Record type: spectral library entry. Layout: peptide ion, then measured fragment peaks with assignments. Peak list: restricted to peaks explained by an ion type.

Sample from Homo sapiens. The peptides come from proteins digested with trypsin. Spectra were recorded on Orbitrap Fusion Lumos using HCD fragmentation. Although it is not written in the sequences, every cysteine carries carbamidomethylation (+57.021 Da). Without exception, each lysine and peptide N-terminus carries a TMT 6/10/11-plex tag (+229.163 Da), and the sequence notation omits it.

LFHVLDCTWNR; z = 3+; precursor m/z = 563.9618
-----
1. 110.071 (70) imm H
2. 120.081 (50) imm F
3. 159.091 (11) imm W
4. 175.119 (32) y1
5. 230.170 (88) cleaved tag
6. 314.195 (66) b3++
7. 343.255 (24) b1
8. 363.729 (8) b4++
9. 462.329 (8) a2
10. 475.242 (7) y3
11. 477.785 (6) b6++
12. 490.324 (100) b2
13. 576.283 (12) y4
14. 599.388 (15) a3
15. 627.382 (67) b3
16. 726.448 (6) b4
17. 736.320 (41) y5
18. 851.346 (49) y6
19. 964.430 (63) y7
20. 1063.493 (10) y8
-----
Certainty: secure

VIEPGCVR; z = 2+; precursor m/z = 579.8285
-----
1. 133.043 (8) imm C(cam)
2. 155.082 (3) int(PG)
3. 158.092 (7) y1-NH3
4. 175.119 (34) y1
5. 230.170 (59) cleaved tag
6. 232.112 (5) int(CV-CO)
7. 257.161 (7) y2-NH3
8. 260.106 (2) int(CV)
9. 274.188 (6) y2
10. 301.244 (28) a1
11. 315.113 (13) int(PGC)
12. 329.239 (44) b1
13. 414.182 (7) int(PGCV)
14. 414.329 (4) a2
15. 417.192 (4) y3-NH3
16. 442.323 (26) b2
17. 474.217 (2) y4-NH3
18. 491.239 (3) y4
19. 543.370 (9) a3
20. 571.266 (26) y5-NH3
21. 571.365 (70) b3
22. 588.292 (100) y5
23. 668.416 (2) b4
24. 699.324 (2) y6-H2O
25. 700.313 (2) y6-NH3
26. 707.427 (2) b5-H2O
27. 717.334 (13) y6
28. 725.438 (27) b5
29. 830.417 (47) y7
30. 857.472 (13) a6
31. 885.468 (24) b6
-----
Certainty: secure

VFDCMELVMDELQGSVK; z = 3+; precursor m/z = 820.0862
-----
1. 120.080 (11) imm F
2. 217.081 (3) int(DE-CO)
3. 219.080 (3) int(MD-CO)
4. 230.170 (27) cleaved tag
5. 242.150 (5) int(LQ)
6. 245.076 (14) int(DE)
7. 247.074 (13) int(MD)
8. 261.090 (7) int(ME)
9. 329.239 (7) b1
10. 346.143 (5) int(VMD)
11. 358.160 (3) int(DEL)
12. 365.226 (6) y5-H2O++
13. 376.118 (11) int(MDE)
14. 376.276 (67) y1
15. 475.344 (22) y2
16. 562.377 (20) y3
17. 591.335 (21) b3
18. 601.386 (6) y4-H2O
19. 619.398 (76) y4
20. 723.375 (4) a4
21. 729.445 (6) y5-H2O
22. 730.432 (17) y5-NH3
23. 747.458 (29) y5
24. 751.365 (38) b4
25. 854.416 (4) a5
26. 860.542 (11) y6
27. 882.406 (23) b5
28. 971.565 (3) y7-H2O
29. 983.451 (9) a6
30. 989.590 (4) y7
31. 1011.447 (100) b6
32. 1104.603 (5) y8
33. 1124.533 (54) b7
34. 1223.598 (19) b8
35. 1224.604 (20) b8 M+1
36. 1235.643 (4) y9
37. 1236.641 (5) y9 M+1
38. 1469.666 (5) b10
-----
Certainty: secure

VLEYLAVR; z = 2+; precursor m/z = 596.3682
-----
1. 136.075 (24) imm Y
2. 157.108 (5) y1-H2O
3. 158.092 (13) y1-NH3
4. 175.118 (92) y1
5. 215.139 (6) int(LE-CO)
6. 230.170 (96) cleaved tag
7. 243.134 (8) int(LE)
8. 257.161 (19) y2-NH3
9. 274.186 (7) y2
10. 301.244 (34) a1
11. 328.199 (7) y3-NH3
12. 329.239 (40) b1
13. 345.224 (9) y3
14. 406.197 (10) int(LEY)
15. 442.323 (19) b2
16. 458.308 (5) y4
17. 543.374 (8) a3
18. 571.366 (60) b3
19. 587.367 (13) p-H2O++
20. 621.371 (39) y5
21. 706.433 (6) a4
22. 734.429 (100) b4
23. 750.413 (20) y6
24. 819.518 (10) a5
25. 847.513 (76) b5
26. 863.499 (67) y7
27. 918.550 (86) b6
-----
Certainty: secure